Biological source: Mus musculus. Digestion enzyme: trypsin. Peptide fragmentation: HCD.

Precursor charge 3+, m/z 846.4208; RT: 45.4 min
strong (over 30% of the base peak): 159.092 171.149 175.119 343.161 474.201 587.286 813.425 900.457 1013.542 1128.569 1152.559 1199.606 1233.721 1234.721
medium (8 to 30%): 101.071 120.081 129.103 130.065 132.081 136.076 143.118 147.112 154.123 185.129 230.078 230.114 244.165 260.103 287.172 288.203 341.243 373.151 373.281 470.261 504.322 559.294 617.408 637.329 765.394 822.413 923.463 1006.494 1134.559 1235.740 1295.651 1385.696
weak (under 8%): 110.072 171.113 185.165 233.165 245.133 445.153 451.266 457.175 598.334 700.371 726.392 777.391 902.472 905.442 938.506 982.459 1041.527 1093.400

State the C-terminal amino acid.
R, arginine.

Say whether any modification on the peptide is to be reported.
Nope.

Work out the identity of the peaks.
imm. W = 159.092 | y7 = 900.457 | y9 = 1128.569 | y10 = 1199.606 | y1 = 175.119 | y6 = 813.425 | y8 = 1013.542 | b11 = 1152.559 | imm. F = 120.081 | y11 = 1385.696 | imm. Y = 136.076 | b11-H2O = 1134.559 | a2 = 143.118 | b9 = 923.463 | a3 = 244.165 | b6 = 637.329 | b7 = 765.394 | internal-WAD = 373.151 | b8 = 822.413 | internal-TQ = 230.114 | b10-H2O = 1006.494 | y2 = 288.203 | imm. Q = 101.071 | y3 = 451.266 | imm. H = 110.072 | y4 = 598.334 | b9-H2O = 905.442 | b2 = 171.113 | y5 = 726.392

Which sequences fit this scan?
AVTLHDQGTTQWADLSSQFYLR (prob. 0.99)

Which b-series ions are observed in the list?
b2, b6, b7, b8, b9 and b11.

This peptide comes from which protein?
Ubiquitin-like modifier-activating enzyme 1 (Uba1, Q02053), residues 98 to 119.